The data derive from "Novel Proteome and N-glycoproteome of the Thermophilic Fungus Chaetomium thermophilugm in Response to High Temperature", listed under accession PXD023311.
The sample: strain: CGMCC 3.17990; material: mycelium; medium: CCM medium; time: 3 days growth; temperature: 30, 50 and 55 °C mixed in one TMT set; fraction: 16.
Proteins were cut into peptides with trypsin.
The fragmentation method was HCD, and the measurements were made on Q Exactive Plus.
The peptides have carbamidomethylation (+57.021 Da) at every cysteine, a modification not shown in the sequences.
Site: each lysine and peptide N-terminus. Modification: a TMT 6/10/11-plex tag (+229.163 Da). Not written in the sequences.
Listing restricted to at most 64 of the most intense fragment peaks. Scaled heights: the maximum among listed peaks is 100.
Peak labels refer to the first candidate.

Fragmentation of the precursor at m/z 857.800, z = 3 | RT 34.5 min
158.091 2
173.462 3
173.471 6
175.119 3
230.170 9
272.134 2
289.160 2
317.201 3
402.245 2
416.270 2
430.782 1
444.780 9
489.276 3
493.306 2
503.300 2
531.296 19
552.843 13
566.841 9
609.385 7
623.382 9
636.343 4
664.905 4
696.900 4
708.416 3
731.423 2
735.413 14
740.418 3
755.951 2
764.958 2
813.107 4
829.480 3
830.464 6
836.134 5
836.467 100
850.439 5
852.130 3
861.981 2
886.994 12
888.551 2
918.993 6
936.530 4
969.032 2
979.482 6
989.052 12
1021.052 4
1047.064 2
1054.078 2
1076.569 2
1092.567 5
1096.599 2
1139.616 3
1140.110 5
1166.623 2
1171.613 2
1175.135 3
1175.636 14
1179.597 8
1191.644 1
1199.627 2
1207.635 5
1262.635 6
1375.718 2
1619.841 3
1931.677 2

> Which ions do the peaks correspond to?
836.467 = p-CH4SO 3+, 531.296 = b3, 735.413 = y7, 989.052 = y16-CH4SO 2+, 230.170 = intact tag, 566.841 = b6 2+, 444.780 = b4 2+, 623.382 = b7 2+, 1179.597 = y11, 979.482 = y9, 918.993 = b12 2+, 1262.635 = y12-CH4SO, 1092.567 = y10, 850.439 = y8, 1021.052 = y16 2+, 696.900 = b8 2+, 636.343 = y6, 852.130 = p-NH3 3+, 740.418 = b9 2+, 1619.841 = y15-CH4SO, 175.119 = y1, 489.276 = y5, 317.201 = b1, 1375.718 = y13-CH4SO, 888.551 = b4, 272.134 = y3-NH3, 416.270 = b2, 493.306 = b5 2+, 158.091 = y1-NH3, 289.160 = y3, 503.300 = a3, 402.245 = y4, 1076.569 = b15-H2O 2+

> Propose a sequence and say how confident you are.
SVDKPFLM[+15.9949]SIEDVFSIGGR 99%

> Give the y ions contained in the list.
y1, y3, y4, y5, y6, y7, y8, y9, y10, y11 and y16.

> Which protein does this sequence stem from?
Elongation factor Tu (CTHT_0065730, G0SGB5, Chaetomium thermophilum), residues 250 to 268.

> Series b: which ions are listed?
b1, b2, b3, b4, b5, b6, b7, b8, b9 and b12.

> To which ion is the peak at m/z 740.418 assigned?
That's b9 2+ at m/z 740.418, in other words the first 9 residues (SVDKPFLMS), charge 2+.